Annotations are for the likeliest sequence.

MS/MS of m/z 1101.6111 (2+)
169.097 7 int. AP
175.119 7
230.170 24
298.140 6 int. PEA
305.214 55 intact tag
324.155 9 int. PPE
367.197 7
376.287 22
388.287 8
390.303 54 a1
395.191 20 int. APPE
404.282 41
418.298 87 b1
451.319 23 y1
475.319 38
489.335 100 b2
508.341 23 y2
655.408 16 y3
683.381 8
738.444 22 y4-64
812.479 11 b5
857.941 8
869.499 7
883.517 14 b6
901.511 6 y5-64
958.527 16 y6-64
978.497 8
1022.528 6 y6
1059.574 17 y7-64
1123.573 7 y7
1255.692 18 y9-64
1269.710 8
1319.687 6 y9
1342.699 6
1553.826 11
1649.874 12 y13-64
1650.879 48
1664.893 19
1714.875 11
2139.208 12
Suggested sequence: (tmtpro)-IAPPEAPVTGYM(ox)FGK(tmtpro), 99%
Modifications: a TMTpro tag on the N-terminus, oxidation on M12 and a TMTpro tag on K15 | Elemental formula: C90[13C]14H162N18[15N]4O27S | Calculated mass: 2201.2052 Da | Explained intensity: 65% | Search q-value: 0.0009 | Protein: Poly [ADP-ribose] polymerase 1 (Parp1, P11103) | Organism: Mus musculus | Order not fixed by the main ion series: P3-E5, P7-V8, G10-M12

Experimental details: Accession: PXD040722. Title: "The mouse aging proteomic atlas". Taxonomy: Mus musculus. The sample: strain: C57BL/6J; genotype: wild type; mixed in run: ages 6, 15, 24 and 30 months. Protein digestion was performed with trypsin. The instrument was Orbitrap Fusion Lumos.